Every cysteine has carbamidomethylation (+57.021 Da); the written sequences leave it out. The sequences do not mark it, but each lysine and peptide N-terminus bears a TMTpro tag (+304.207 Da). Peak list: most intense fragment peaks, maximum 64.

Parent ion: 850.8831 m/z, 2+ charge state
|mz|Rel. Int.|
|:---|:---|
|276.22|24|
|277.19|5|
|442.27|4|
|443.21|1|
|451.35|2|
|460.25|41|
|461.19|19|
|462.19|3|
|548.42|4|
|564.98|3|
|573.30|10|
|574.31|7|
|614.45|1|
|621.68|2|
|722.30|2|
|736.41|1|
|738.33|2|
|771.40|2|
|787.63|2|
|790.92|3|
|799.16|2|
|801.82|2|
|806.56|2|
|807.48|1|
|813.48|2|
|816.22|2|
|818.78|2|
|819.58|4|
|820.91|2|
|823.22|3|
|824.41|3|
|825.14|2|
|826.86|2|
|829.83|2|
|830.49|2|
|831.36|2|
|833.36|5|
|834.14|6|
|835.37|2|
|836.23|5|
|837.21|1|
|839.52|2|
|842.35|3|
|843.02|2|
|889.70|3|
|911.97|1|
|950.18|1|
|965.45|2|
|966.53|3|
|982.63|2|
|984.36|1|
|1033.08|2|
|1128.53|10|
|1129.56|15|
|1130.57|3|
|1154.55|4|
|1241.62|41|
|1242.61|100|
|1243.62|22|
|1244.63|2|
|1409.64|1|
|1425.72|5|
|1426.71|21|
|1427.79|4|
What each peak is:
- b7, 1241.62
- y4, 460.25
- y2, 276.22
- y5, 573.30
- b6, 1128.53
- b9, 1425.72
- y4-18, 442.27
- b5, 965.45
- y4-18+i, 443.21
Candidate: CQEENYLPSPC
Confidence: firm, 99%
Close rivals: none found
Modified residues: only the fixed ones
Theoretical neutral mass: 1699.7506 Da
Precursor mass error: +0.6 ppm
Termini: one end was not made by the enzyme

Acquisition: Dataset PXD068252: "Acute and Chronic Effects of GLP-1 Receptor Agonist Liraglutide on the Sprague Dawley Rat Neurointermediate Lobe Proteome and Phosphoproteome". Source species: Rattus norvegicus. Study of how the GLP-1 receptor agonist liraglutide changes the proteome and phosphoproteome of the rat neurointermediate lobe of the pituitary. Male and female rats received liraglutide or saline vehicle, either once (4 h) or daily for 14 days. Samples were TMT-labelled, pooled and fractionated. Sample conditions: material: neurointermediate lobe of pituitary; strain: Sprague Dawley; fraction: 10. The digest was prepared with trypsin. Precursors were fragmented using CID; instrument: Orbitrap Fusion Lumos. Fragments were measured at unit resolution, so match them within 0.5 m/z.